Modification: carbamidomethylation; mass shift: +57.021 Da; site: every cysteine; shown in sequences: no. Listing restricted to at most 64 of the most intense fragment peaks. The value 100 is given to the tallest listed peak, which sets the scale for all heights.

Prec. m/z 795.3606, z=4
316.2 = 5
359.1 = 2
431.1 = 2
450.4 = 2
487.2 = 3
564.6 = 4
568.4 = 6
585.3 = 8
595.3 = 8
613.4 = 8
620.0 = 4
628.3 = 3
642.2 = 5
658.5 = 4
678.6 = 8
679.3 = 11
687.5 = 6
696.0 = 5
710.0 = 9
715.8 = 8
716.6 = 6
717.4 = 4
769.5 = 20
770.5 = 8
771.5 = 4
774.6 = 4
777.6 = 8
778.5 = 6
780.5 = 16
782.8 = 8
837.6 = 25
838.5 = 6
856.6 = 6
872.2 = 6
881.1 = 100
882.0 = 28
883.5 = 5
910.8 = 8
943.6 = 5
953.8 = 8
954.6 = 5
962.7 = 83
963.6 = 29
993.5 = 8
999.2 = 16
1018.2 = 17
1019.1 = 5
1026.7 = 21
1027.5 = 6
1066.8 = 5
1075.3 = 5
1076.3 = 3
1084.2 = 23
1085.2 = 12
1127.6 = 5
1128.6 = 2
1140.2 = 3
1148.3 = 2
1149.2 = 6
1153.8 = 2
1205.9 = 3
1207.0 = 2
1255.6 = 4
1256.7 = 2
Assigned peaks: 881.1: y14 2+, 962.7: y15 2+, 837.6: y13 2+, 1084.2: y17 2+, 1026.7: y16 2+, 769.5: b7, 999.2: y24 3+ or b25 3+, 780.5: y6, 710.0: b12 2+, 715.8: y11 2+, 613.4: b5, 770.5: b7 isotope, 568.4: y4, 883.5: b8, 316.2: y2, 1127.6: b10, 1255.6: b11, 1128.6: b10 isotope, 450.4: b4, 431.1: y3
ID: ALK(+8)EYGVNEDQYSNEDEMFQLVHDMR(+10) (99%)
Mods: a heavy SILAC label on K3 and a heavy SILAC label on R26
Error: -0.2 ppm
Share of listed intensity explained: 56%
Taxon: Staphylococcus aureus
Measured neutral mass: 3177.413 Da
Residues the ladder does not order: A1-E4, G6-V7, N14-E15, D16-Q20, L21-V22, M25-R26

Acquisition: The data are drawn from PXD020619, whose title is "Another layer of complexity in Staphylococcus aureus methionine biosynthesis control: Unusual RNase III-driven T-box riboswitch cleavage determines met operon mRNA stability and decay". The biological material was derived from Staphylococcus aureus subsp. aureus str. Newman. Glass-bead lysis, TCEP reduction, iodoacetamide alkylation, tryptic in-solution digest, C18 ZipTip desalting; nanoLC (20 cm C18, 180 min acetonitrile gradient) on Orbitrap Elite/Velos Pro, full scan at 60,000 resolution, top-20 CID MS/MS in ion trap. The sample: strain: Newman; material: cells; medium: chemically defined medium without methionine; treatment: methionine addition after methionine deprivation; dose: 10 mM methionine. Digestion of the proteins employed trypsin. Fragment tolerance: 0.5 m/z.